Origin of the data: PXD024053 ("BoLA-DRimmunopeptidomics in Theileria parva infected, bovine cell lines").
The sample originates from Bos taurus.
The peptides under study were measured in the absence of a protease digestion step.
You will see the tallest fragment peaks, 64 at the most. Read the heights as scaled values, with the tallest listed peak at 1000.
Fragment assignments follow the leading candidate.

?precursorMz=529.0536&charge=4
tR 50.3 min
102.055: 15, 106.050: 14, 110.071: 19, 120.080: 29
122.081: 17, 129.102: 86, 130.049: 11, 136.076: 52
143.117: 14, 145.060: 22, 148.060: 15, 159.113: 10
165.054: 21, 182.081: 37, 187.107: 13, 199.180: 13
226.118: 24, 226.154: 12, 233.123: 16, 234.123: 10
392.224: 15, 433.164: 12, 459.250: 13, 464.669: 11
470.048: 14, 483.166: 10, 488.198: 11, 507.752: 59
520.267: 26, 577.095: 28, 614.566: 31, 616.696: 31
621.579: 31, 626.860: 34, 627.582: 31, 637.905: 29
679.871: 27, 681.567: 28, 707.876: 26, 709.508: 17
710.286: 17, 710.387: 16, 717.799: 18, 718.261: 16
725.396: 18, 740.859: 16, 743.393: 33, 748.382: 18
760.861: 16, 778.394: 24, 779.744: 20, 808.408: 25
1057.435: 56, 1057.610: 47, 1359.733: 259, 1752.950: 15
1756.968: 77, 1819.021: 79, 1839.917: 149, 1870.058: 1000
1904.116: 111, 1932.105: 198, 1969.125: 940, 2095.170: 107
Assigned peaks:
imm(E)	102.055
imm(Y)	136.076
b2	145.060
internal SV-CO	159.113
y1	182.081
internal SV	187.107
b3-H2O	226.118
y11	1359.733
y14	1756.968
b16	1819.021
y15	1870.058
a17	1904.116
b17	1932.105
y16	1969.125
Interpretation: GSVLRIQPLRVQRDEAIY (highly likely, 90%)
Mods: none; Elemental formula: C93H157N29O27; Calculated mass: 2112.1804 Da; Precursor error: +2.3 ppm; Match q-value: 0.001; From protein: Receptor-type tyrosine-protein phosphatase F (PTPRF, A7MBJ4); Neutral mass: 2112.185 Da